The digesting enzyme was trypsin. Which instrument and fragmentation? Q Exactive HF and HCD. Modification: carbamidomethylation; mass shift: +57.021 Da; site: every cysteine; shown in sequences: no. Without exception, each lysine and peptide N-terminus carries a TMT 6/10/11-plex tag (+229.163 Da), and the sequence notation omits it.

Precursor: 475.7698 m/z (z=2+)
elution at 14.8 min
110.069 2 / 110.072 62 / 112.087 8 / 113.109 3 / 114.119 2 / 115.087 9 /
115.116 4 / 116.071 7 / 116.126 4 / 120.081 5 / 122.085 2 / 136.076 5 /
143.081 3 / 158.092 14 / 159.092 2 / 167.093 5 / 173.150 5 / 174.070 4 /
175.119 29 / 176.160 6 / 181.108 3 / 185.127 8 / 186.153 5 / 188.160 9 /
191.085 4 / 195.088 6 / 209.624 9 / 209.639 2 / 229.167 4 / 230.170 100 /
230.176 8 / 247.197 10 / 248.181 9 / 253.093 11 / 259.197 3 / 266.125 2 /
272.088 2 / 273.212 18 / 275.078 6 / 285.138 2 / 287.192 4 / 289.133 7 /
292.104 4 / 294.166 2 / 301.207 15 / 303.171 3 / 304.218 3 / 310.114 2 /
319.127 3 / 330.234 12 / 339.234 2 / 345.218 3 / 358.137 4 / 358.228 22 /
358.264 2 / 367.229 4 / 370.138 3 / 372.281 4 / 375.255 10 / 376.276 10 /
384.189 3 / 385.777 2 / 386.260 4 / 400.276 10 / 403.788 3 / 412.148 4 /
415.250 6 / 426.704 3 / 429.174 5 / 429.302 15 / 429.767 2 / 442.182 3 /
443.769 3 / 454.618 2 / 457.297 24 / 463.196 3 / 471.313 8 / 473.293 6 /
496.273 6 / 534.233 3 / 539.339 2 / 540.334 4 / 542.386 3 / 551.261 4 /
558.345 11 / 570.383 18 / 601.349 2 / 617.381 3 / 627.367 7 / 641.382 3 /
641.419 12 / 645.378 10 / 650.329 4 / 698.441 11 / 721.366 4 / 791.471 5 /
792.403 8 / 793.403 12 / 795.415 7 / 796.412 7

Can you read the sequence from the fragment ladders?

The 2+ precursor at m/z 475.7698 corresponds to a neutral mass of 949.525 Da.

y series, read from the C-terminus, starting from water plus a proton (19.018):
y1 175.119: +156.101 = R
y 551.261: +376.142 = a stretch of undetermined residues
y 650.329: +99.068 = V
Intact peptide (MH+) less the final y ion: 300.20 = A with the terminal +229.16

Starting from a proton (1.007), the b series reads from the N-terminus:
b1 301.207: +300.200 = A with the terminal +229.16
b2 400.276: +99.069 = V
b3 471.313: +71.037 = A
b4 558.345: +87.032 = S
b5 645.378: +87.033 = S
From the final b ion to the full peptide (MH+, water subtracted): 287.14 = a gap consistent with M + R, or T + W

Across the two ladders, b 645.378 to the complement of y 175.119: 131.04 = M

Peptide: AVASSMR | calculated mass: 949.522 Da.

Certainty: almost certain, 98%
Peak annotations:
112.087: immonium R-17
158.092: y1-17
175.119: y1
230.170: whole tag
273.212: a1
289.133: y2-17
301.207: b1
372.281: a2
400.276: b2
463.196: y4-17
471.313: b3
534.233: y5-17
540.334: b4-18
551.261: y5
558.345: b4
617.381: a5
627.367: b5-18
645.378: b5
650.329: y6